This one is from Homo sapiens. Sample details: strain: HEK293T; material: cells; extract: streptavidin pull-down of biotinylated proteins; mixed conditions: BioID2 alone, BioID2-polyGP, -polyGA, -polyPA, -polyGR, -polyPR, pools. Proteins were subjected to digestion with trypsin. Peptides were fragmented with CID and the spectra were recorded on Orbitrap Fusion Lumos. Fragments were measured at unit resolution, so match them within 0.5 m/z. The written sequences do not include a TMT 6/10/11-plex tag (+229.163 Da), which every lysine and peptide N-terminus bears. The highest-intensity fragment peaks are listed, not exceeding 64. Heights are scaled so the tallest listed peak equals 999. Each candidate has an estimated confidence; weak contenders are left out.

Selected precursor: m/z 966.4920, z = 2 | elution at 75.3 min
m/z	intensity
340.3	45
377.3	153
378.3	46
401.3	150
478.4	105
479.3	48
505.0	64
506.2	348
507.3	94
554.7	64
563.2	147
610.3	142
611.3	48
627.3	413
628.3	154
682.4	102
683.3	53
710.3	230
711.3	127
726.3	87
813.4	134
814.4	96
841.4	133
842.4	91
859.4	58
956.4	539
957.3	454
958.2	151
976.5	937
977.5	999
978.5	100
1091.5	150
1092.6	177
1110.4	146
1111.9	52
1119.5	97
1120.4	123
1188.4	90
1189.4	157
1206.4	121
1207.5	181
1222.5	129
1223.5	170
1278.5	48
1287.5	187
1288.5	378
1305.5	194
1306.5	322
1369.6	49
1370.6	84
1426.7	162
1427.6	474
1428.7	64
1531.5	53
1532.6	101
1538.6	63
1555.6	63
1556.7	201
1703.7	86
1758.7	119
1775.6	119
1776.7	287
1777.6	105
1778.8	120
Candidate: FEGFMDYSVPEILR (0.99)
Modified residues: only the fixed ones | Calculated mass: 1930.9702 Da | Error: -0.4 ppm | Explained intensity: 49% | Bonds covered: 10 of 13 | Protein: ATP-dependent RNA helicase DHX29 (DHX29, Q7Z478) | Organism: Homo sapiens | Neutral mass: 1930.969 Da
Assigned peaks: 377.3 [b1] | 378.3 [b1 M+1] | 401.3 [y3] | 506.2 [b2] | 507.3 [b2 M+1] | 563.2 [b3] | 610.3 [y5-NH3] | 611.3 [y5-NH3 M+1] | 627.3 [y5] | 628.3 [y5 M+1] | 682.4 [a4] | 710.3 [b4] | 711.3 [b4 M+1] | 726.3 [y6] | 813.4 [y7 or a5] | 841.4 [b5] | 842.4 [b5 M+1] | 956.4 [b6] | 976.5 [y8] | 1091.5 [y9] | 1119.5 [b7] | 1188.4 [b8-H2O] | 1206.4 [b8] | 1222.5 [y10] | 1287.5 [b9-H2O] | 1305.5 [b9] | 1369.6 [y11] | 1426.7 [y12] | 1531.5 [b11] | 1538.6 [y13-NH3] | 1555.6 [y13]